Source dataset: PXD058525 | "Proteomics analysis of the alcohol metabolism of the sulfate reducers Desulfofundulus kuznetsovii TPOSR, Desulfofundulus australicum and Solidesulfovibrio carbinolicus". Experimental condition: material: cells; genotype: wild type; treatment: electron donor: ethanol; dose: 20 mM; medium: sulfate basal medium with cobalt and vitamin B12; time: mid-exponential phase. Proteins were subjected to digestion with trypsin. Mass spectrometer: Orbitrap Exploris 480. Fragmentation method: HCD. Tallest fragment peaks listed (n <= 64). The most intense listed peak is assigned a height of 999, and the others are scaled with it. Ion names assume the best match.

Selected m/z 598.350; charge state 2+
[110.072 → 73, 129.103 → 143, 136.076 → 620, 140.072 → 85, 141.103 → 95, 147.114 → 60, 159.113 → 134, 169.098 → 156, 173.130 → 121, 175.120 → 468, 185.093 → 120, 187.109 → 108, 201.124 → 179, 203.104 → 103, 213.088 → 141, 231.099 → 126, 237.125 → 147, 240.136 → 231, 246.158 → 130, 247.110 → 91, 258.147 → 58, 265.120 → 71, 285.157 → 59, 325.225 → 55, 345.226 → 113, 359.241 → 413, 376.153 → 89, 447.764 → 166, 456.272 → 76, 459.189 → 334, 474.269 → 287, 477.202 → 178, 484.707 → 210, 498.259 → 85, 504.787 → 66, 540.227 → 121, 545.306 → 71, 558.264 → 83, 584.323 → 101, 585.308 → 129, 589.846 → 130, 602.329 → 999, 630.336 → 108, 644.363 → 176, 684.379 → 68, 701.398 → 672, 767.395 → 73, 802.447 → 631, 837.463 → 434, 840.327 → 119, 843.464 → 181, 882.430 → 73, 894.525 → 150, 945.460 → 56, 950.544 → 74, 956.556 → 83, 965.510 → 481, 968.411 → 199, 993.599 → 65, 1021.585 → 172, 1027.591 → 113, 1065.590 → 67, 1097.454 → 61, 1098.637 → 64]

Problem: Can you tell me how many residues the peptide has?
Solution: 11 residues.

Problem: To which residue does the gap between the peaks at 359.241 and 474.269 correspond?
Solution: gap=115.028; residue=aspartate (D); residue mass=115.027

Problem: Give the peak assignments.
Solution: y1 +R (175.12), y2 +A (246.16), y3 +I (359.24), y4 +D (474.27), y5 +A (545.31), y8^2 +PIR (456.27), b3 +LGN (285.16), b8 (837.46), b9 +I (950.54), b10 +A (1021.59), y6-NH3 (684.38), y8-NH3 (894.53), y8-NH3^2 (447.76), y9-NH3^2 (504.79), y10-NH3 (1065.59)

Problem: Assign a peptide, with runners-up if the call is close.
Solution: LGNPIRADIAR, firm
Apparently also in the isolation window: ETYTVQEVAR, 2+, precursor 598.31. Ions: b2 (231.10), y3 (345.23), y5 (602.33), y6 (701.40), y7 (802.45), y8 (965.51)